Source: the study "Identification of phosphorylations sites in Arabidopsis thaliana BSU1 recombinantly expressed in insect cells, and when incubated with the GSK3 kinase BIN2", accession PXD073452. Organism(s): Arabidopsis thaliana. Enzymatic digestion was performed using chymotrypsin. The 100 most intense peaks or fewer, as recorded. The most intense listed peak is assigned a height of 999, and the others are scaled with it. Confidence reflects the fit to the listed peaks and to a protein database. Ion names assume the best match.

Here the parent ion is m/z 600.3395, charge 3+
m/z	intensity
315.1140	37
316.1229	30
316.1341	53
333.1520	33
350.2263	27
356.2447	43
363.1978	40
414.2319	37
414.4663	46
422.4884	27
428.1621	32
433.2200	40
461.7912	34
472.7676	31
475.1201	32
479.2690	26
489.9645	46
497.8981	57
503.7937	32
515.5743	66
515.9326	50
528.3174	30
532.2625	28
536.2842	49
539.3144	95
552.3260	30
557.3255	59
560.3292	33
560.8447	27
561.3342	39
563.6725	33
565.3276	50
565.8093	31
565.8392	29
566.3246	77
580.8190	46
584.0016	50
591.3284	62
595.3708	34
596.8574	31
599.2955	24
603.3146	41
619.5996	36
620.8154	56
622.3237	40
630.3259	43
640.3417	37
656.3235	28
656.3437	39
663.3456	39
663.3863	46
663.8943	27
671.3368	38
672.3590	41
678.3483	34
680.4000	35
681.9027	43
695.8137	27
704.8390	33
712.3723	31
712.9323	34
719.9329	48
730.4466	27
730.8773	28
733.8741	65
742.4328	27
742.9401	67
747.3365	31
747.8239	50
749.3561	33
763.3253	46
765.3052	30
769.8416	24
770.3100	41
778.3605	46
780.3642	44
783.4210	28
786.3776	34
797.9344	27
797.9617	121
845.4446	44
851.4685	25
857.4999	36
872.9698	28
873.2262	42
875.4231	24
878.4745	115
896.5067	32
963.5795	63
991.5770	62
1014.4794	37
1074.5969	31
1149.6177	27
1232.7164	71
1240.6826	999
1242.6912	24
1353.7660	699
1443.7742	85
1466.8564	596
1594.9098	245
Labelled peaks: 1240.6826 b12; 1353.7660 b13; 1466.8564 b14; 1594.9098 b15; 797.9617 b15++; 316.1341 y2-NH3; 363.1978 b3; 857.4999 b8; 333.1520 y2; 472.7676 b9++
Candidate: YAKPAAVRSPAQILQW
Match probability: 90%
Modified residues: none; Molecular formula: C84H131N23O21; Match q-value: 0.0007; Protein: Kappa-casein (CSN3, P02668); Organism: Bos taurus; Measured neutral mass: 1797.997 Da